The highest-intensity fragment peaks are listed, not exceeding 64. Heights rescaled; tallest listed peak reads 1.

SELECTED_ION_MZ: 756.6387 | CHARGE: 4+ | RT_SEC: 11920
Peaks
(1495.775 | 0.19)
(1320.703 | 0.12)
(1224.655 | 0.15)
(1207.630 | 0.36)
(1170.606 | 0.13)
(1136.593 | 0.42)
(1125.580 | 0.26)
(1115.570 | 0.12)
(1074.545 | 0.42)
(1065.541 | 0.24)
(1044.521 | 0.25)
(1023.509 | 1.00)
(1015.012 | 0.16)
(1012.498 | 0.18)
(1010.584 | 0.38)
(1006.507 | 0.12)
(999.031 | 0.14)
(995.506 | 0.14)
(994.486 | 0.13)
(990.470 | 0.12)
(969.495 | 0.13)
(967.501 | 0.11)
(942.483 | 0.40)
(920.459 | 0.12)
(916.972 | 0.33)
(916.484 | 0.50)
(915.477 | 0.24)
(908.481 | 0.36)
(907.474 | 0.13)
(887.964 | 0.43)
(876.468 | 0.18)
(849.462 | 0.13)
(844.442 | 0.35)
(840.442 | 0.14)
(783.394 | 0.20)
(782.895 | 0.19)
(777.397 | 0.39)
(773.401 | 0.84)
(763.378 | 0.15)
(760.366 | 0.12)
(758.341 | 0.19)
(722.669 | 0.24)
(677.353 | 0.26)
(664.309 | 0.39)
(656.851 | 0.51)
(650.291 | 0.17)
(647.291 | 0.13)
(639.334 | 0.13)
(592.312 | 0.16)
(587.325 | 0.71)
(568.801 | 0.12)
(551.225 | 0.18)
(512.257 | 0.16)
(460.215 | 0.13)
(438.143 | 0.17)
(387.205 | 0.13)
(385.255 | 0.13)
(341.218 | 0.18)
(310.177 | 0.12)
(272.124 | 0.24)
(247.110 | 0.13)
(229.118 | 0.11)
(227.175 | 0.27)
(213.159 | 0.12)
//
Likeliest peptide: LINYC[Carbamidomethyl]LVTGGTGPLDELAINGQK[Carboxymethyl]EVYK - moderate, 65%
Peak annotations: 310.177 y2 +YK, 1023.509 y8, 512.257 y8 2+, 1136.593 y9 +I, 568.801 y9 2+, 1207.630 y10 +A, 1320.703 y11 +L, 782.895 y13 2+ +DE, 887.964 y15 2+ +PL, 592.312 y15 3+, 995.506 y18 2+ +GTG, 1074.545 y20 2+ +TG, 227.175 b2 +LI, 341.218 b3 +N, 664.309 b5 +YC[Carbamidomethyl], 777.397 b6 +L, 876.468 b7 +V, 907.474 y16-H2O 2+, 1015.012 y19-H2O 2+, 1065.541 y20-H2O 2+, 1115.570 y21-NH3 2+, 647.291 b5-NH3, 760.366 b6-NH3, 213.159 int LV, 229.118 int LD, 438.143 int NYC[Carbamidomethyl], 551.225 int INYC[Carbamidomethyl], 639.334 int PLDELA, 783.394 y13 2+ iso1

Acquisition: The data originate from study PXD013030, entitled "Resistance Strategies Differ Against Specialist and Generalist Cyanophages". The sample: organism: Synechococcus; treatment: uninfected. Peptides were generated by digestion with trypsin. MS2 spectra: HCD, acquired on Q Exactive.